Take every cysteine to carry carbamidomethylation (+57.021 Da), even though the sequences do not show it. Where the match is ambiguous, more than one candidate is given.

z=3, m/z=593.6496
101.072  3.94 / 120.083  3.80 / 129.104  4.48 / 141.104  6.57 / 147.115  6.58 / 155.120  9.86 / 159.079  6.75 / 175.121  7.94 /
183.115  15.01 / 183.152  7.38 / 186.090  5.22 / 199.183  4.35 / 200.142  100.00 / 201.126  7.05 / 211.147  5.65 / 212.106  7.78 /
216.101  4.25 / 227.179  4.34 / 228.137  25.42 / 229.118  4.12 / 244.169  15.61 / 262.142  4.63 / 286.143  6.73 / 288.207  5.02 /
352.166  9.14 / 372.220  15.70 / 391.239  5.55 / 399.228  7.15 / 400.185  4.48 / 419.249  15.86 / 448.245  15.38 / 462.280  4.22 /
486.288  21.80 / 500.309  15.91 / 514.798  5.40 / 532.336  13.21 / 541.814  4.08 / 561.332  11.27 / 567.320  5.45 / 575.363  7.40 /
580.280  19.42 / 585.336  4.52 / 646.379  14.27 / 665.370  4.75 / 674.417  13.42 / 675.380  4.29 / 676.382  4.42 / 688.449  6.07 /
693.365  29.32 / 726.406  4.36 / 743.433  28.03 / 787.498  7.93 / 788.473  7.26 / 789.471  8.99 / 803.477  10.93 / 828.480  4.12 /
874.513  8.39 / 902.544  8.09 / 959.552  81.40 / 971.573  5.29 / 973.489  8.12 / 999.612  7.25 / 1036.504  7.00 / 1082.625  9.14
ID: VDHLDIIDDPNIMIR (confidence 0.99)
Mods: none; Theoretical neutral mass: 1777.9033 Da; Bond coverage: 10 of 14; Protein: acylphosphatase (RAK27_06555, A0AAW9JSR4); Organism: Carnobacterium maltaromaticum; Residues the ladder does not order: V1-H3, L4-D5
Fragment annotation: {"693.37": "b6", "743.43": "y6", "580.28": "b5", "419.25": "y3", "372.22": "y6(2+)", "646.38": "y5", "532.34": "y4", "352.17": "b3", "973.49": "y8", "175.12": "y1", "1036.50": "b9", "288.21": "y2", "665.37": "a6", "726.41": "y6-NH3"}
Likely also present: TGGPADILAFPK (2+, m/z 593.83): y1 147.12, b2 159.08, b3 216.10, y2 244.17, y3 391.24, y4 462.28, y5 575.36, y6 688.45, y7 803.48, y8 874.51, y9 971.57

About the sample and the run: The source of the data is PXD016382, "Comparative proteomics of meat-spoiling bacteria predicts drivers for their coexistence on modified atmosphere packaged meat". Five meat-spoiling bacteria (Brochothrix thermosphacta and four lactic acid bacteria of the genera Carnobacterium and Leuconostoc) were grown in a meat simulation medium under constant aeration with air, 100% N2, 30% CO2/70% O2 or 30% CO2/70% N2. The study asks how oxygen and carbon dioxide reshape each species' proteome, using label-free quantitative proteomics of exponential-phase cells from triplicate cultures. Conditions of this sample: material: bacterial cells; medium: meat simulation medium; time: exponential growth phase. Protease used: trypsin. Fragment spectra were generated by HCD and measured on Q Exactive HF-X.